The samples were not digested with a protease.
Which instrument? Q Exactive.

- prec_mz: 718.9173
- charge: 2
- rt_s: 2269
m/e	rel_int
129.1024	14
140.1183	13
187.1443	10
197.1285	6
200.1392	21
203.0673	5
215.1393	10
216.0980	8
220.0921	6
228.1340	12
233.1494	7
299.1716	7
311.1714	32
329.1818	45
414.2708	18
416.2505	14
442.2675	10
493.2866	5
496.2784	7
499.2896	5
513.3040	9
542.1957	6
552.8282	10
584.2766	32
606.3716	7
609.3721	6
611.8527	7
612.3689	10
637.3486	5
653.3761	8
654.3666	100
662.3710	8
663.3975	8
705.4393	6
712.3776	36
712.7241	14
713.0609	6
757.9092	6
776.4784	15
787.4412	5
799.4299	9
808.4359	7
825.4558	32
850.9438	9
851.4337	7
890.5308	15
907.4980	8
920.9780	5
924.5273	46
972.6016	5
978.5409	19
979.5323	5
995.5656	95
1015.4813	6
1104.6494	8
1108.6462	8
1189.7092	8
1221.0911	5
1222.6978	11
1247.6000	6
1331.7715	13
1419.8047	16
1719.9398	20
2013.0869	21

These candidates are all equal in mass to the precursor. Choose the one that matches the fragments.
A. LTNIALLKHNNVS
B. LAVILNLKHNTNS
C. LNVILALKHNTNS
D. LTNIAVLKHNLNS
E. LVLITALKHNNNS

(D)
Matched b and y fragment ions: 11 for A, 4 for B, 5 for C, 19 for D and 4 for E.

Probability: 99%
Explained peaks:
220.09: y2
584.28: y5
712.38: y6
825.46: y7
924.53: y8
995.57: y9
1108.65: y10
1222.70: y11
611.85: y11 2+
662.37: y12 2+
215.14: b2
329.18: b3
442.27: b4
513.30: b5
612.37: b6
1104.65: b10
552.83: b10 2+
609.37: b11 2+
1331.77: b12
203.07: y2-NH3
808.44: y7-NH3
907.50: y8-NH3
978.54: y9-NH3
653.38: y12-H2O 2+
197.13: b2-H2O
311.17: b3-H2O
496.28: b5-NH3
972.60: b9-H2O
187.14: a2
414.27: a4
200.14: internal NI-CO
216.10: internal TN
228.13: internal NI
299.17: internal NIA
493.29: internal LKHN